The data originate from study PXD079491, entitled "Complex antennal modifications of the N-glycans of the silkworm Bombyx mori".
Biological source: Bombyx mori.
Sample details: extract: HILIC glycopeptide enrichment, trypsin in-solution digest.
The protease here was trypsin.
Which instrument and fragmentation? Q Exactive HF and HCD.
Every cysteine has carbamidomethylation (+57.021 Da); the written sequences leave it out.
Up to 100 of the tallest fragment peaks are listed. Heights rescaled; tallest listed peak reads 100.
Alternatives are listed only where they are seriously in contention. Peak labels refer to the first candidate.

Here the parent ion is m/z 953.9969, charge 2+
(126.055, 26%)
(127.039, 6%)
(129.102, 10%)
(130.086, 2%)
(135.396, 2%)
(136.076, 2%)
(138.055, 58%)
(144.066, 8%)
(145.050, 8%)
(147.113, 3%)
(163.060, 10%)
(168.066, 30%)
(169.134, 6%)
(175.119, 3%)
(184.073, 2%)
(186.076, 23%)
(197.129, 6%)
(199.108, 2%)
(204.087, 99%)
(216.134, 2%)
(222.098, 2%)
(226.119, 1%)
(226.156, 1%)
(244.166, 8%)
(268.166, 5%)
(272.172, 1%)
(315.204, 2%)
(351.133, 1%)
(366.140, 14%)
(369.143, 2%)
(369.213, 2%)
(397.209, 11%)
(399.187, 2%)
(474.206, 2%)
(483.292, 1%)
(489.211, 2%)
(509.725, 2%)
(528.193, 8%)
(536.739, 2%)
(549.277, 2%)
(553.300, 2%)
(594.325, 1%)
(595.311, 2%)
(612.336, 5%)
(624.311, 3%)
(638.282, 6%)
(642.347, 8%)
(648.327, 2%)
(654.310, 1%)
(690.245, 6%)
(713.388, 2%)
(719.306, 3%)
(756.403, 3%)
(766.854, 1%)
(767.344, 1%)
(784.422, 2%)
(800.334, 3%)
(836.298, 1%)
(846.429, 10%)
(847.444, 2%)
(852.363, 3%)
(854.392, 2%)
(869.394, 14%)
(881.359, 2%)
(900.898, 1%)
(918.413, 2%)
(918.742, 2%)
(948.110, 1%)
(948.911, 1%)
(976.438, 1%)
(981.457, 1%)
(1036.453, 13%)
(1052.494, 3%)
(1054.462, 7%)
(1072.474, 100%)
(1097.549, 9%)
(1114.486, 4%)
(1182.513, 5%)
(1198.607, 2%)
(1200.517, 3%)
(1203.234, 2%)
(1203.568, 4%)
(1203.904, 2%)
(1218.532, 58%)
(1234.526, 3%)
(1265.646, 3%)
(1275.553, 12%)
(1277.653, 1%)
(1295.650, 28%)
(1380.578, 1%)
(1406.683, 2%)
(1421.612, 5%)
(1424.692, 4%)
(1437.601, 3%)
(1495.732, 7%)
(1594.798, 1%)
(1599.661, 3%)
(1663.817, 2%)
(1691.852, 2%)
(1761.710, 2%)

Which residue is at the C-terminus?
Lysine, i.e. K.

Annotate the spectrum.
1295.65: y13; 846.43: y17²⁺; 129.10: y1-H2O; 1097.55: y11; 244.17: y2; 642.35: y6; 1495.73: y15; 612.34: b6; 1424.69: y14; 147.11: y1; 1265.65: b13; 216.13: b2; 315.20: y3; 595.31: b6-NH3; 713.39: y7; 1663.82: b17; 1691.85: y17; 1198.61: y12; 784.42: y8; 1406.68: y14-H2O; 130.09: y1-NH3; 549.28: y11²⁺; 648.33: y13²⁺; 199.11: b2-NH3; 226.16: y2-H2O; 483.29: b5; 594.33: b6-H2O; 1594.80: y16

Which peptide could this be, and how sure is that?
SKPVAEPTPSEAAPTEAPK, 99%